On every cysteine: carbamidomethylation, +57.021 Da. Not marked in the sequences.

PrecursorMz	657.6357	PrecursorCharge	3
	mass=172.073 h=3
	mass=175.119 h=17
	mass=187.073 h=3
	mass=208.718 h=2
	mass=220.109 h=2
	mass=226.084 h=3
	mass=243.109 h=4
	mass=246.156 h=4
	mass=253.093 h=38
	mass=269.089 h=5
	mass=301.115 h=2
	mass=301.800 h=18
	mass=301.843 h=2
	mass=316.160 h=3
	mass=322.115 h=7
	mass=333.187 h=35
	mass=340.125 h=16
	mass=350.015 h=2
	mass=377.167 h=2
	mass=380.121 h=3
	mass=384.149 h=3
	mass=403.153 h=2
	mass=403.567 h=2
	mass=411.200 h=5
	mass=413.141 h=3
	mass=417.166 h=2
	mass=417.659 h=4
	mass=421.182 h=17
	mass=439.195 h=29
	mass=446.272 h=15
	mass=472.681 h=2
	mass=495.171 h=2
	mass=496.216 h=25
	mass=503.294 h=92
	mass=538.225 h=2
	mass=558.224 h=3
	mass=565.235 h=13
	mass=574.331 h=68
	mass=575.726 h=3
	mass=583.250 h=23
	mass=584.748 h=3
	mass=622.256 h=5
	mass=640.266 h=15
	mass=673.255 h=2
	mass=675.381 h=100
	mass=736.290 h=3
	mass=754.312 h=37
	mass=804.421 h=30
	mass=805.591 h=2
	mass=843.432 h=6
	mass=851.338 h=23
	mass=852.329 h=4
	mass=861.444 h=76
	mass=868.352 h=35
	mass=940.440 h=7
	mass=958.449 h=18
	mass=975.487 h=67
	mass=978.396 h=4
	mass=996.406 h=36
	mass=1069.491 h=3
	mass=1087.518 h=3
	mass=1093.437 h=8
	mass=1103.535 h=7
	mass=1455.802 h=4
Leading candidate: HDSVGSGNNQNGETAGLSAR [99%]
Mods: none
Mass error: +0.7 ppm
Matched intensity: 86%
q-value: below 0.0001
Protein: TATA-binding protein-associated factor mot1 (SMACR_02000, A0A8S8ZLZ6)
Location: 197-216
Species: Sordaria macrospora
Order taken from the database: H1-D2
Peak annotations: y1 at 175.12, y2 at 246.16, y3 at 333.19, y4 at 446.27, y5 at 503.29, y6 at 574.33, y7 at 675.38, y8 at 804.42, y9 at 861.44, y10 at 975.49, y11 at 1103.54, b2 at 253.09, b3 at 340.13, b4 at 439.20, b5 at 496.22, b6 at 583.25, b7 at 640.27, b8 at 754.31, b9 at 868.35, b10 at 996.41, y3-17 at 316.16, y9-18 at 843.43, b3-18 at 322.12, b4-18 at 421.18, b6-18 at 565.24, b7-18 at 622.26, b10-18 at 978.40, b11-17 at 1093.44, b12-17(2+) at 575.73, a4 at 411.20, int GN at 172.07, int GE at 187.07, int NQ at 243.11, int NGE at 301.12

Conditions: Organism: Sordaria macrospora. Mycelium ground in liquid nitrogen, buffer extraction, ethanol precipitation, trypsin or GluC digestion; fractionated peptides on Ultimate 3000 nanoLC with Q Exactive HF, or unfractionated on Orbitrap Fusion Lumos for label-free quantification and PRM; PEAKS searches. The sample: strain: R19027 (wild type); genotype: wild type; genome: PRJNA391581; material: mycelium; time: 7 days; medium: BMM liquid medium; method: trypsin digestion, pH 8. The peptides come from proteins digested with trypsin.